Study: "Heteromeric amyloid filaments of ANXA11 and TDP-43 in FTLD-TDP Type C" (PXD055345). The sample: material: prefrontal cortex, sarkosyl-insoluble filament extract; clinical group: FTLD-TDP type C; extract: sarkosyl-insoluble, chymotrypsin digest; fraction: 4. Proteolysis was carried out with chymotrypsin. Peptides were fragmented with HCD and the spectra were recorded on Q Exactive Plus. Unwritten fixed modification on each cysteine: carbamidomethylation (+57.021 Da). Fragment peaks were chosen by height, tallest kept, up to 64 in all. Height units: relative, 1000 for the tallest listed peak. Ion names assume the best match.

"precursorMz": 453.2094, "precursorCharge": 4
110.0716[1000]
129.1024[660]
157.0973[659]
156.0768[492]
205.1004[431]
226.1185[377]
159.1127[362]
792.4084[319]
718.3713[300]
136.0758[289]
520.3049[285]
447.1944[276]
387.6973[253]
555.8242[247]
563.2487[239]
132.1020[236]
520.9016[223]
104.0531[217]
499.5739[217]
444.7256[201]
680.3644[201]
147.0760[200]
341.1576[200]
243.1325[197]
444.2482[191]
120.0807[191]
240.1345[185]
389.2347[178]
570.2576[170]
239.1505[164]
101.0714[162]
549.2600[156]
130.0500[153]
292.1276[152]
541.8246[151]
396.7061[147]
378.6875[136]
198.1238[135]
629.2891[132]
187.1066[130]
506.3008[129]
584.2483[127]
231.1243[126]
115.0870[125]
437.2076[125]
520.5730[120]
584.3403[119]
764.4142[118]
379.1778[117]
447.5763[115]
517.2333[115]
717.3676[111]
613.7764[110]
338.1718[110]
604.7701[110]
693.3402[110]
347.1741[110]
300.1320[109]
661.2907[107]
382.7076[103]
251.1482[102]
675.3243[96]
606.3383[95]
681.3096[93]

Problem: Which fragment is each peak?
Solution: 110.07 imm H, 156.08 y1+, 205.10 a2+, 447.19 y4+, 104.05 imm M, 341.16 y6++, 120.08 imm F, 570.26 y14+++, 101.07 imm Q, 292.13 int. FGS, 629.29 y11-CH4SO++, 584.25 y5+, 437.21 precursor-CH4SO++++, 613.78 b10++, 604.77 b10-H2O++, 300.13 y3+, 661.29 y11++, 681.31 y6+

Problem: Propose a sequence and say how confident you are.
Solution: TMQKHLEM[+15.9949]NPHFGSH (90%) or TM[+15.9949]QKHLEMNPHFGSH (10%)
These differ only in where the modification sits.